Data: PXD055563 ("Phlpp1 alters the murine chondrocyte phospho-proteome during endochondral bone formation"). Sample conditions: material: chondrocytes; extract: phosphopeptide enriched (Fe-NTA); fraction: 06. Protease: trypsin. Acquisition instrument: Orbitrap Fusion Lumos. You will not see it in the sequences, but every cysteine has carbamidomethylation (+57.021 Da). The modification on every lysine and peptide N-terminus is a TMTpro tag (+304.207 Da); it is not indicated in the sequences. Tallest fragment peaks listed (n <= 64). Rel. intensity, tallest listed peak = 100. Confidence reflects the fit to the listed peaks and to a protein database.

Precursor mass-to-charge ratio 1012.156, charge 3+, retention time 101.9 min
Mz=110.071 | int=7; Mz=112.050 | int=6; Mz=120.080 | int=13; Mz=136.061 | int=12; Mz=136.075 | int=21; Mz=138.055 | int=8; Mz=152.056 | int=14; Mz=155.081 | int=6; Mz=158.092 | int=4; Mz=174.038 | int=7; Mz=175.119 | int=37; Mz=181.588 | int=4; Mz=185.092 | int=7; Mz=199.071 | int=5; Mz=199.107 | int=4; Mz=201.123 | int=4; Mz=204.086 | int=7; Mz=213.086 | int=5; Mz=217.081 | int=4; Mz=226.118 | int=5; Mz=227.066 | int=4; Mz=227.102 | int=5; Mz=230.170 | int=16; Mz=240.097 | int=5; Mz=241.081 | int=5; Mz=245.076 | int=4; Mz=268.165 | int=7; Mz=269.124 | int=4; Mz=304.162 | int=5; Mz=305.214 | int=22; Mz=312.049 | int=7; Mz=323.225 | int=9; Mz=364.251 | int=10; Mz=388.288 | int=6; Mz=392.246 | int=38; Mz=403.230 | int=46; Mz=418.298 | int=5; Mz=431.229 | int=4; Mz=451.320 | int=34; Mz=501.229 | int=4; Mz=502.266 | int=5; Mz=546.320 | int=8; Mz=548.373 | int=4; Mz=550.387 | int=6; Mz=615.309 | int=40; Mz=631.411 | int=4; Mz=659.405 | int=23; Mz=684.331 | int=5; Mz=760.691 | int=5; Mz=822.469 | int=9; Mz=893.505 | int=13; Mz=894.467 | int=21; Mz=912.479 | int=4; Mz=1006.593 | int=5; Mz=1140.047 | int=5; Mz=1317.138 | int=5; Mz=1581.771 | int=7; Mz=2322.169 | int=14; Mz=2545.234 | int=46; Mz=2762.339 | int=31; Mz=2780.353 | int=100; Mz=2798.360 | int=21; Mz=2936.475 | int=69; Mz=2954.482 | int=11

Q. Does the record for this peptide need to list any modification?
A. Reportable modification: yes; phosphorylation on S18.

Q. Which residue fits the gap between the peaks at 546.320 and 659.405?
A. The gap comes to 113.085. The residue that fits is leucine or isoleucine (L/I), residue mass 113.084.

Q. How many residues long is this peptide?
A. 23 residues long.

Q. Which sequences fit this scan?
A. SPGLYAIGYEECIERPLS(ph)PDVER - confident, 99%

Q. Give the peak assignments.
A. {"immonium Y": 136.075, "int. PG": 155.081, "y1-NH3": 158.092, "y1": 175.119, "int. PD-CO": 185.092, "int. PD": 213.086, "int. PGL": 268.165, "y2": 304.162, "whole tag": 305.214, "a1": 364.251, "b1": 392.246, "y3": 403.230, "int. PGLY": 431.229, "y4-NH3": 501.229, "int. PGLYA": 502.266, "b3": 546.320, "y5": 615.309, "a4": 631.411, "b4": 659.405, "y6-H3PO4": 684.331, "b5": 822.469, "b6": 893.505, "y8-H3PO4": 894.467, "b7": 1006.593, "y13-H3PO4": 1581.771, "b18-H3PO4": 2322.169, "y22-H3PO4": 2545.234}

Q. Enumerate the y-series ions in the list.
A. y1, y2, y3 and y5.

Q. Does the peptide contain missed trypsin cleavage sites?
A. The peptide contains none.

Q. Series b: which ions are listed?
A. b1, b3, b4, b5, b6 and b7.